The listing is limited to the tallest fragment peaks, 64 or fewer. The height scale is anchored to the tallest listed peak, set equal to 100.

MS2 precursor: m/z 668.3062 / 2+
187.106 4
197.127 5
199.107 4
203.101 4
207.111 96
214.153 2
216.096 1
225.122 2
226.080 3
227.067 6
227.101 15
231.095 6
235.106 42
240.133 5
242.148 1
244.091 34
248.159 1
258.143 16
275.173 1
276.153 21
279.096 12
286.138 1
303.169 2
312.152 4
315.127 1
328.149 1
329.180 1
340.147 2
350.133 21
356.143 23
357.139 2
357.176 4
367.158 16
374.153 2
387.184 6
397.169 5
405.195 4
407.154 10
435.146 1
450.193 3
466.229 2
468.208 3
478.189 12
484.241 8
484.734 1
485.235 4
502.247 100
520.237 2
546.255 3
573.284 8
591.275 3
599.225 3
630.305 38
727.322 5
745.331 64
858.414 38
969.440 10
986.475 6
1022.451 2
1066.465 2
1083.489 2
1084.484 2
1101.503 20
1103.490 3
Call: AYDQIDGAPEEK
Conf.: very strong, 99%
Alternatives: n/a
Molecular formula: C57H86N14O23
Precursor error: -0.9 ppm
Explained intensity: 87%
Bonds covered: 9 of 11
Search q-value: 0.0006
Residues whose order the peaks leave open: A1-Y2, E11-K12
Assignments: {"276.153": "y2", "405.195": "y3", "502.247": "y4", "573.284": "y5", "630.305": "y6", "745.331": "y7", "858.414": "y8", "986.475": "y9", "1101.503": "y10", "235.106": "b2", "350.133": "b3", "478.189": "b4", "591.275": "b5", "258.143": "y2-H2O", "387.184": "y3-H2O", "484.241": "y4-H2O", "727.322": "y7-H2O", "969.440": "y9-NH3", "484.734": "y9-H2O++", "1083.489": "y10-H2O", "207.111": "a2", "450.193": "a4", "199.107": "internal PE-CO", "214.153": "internal QI-CO", "216.096": "internal DQ-CO", "227.101": "internal PE", "242.148": "internal QI", "244.091": "internal DQ", "279.096": "internal YD", "286.138": "internal IDG", "356.143": "internal PEE", "357.176": "internal DQI", "407.154": "internal YDQ", "520.237": "internal YDQI", "1084.484": "y10-H2O isotope"}

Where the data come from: Digestion of the proteins employed trypsin. Data were collected on Q Exactive.